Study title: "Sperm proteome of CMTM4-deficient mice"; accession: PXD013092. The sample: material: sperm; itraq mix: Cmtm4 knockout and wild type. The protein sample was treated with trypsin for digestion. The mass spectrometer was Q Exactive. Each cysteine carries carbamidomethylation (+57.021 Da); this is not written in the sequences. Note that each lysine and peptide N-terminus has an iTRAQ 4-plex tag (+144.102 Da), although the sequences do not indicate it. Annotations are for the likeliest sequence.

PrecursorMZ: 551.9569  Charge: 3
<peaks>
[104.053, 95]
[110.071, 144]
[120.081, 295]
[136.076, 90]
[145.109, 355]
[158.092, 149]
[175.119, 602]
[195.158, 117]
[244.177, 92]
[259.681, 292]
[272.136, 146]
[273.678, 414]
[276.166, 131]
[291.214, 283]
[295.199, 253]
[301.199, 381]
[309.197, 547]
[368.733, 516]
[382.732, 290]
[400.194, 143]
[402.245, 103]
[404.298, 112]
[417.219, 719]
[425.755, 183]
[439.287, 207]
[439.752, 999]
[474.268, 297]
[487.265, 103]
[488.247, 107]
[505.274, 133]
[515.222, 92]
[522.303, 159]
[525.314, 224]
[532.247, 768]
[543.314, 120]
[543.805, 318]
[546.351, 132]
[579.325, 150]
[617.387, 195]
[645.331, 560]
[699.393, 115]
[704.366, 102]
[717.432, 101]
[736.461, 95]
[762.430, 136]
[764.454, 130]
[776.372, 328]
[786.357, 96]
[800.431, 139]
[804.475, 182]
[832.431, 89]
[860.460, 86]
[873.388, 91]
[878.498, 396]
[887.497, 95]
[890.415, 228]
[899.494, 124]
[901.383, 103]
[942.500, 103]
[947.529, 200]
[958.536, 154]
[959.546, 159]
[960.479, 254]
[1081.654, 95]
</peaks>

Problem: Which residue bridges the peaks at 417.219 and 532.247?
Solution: Subtraction gives 115.028, which matches the residue mass of aspartate (D) (115.027).

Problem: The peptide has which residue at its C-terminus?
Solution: Arginine (R)

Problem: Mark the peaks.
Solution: 439.75 [b(5)²⁺], 532.25 [y(4)], 417.22 [y(3)], 175.12 [y(1)], 645.33 [y(5)], 309.20 [b(3)²⁺], 273.68 [b(2)²⁺], 878.50 [b(5)], 145.11 [cleaved tag], 776.37 [y(6)], 120.08 [imm(F)], 382.73 [b(4)²⁺], 890.42 [y(7)], 617.39 [b(3)], 158.09 [y(1)-NH3], 272.14 [y(2)-NH3], 400.19 [y(3)-NH3], 505.27 [b(6)²⁺], 546.35 [b(2)], 764.45 [b(4)], 104.05 [imm(M)], 736.46 [a(4)], 515.22 [y(4)-NH3], 873.39 [y(7)-NH3]

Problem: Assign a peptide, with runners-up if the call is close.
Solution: KEAFNMIDQNR (high)

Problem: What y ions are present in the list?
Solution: y1, y3, y4, y5, y6 and y7.

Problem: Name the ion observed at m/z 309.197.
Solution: m/z 309.197 corresponds to b(3)²⁺, i.e. the first 3 residues (KEA), charge 2+.

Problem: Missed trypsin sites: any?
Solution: No cut occurred after K1, so the count is 1.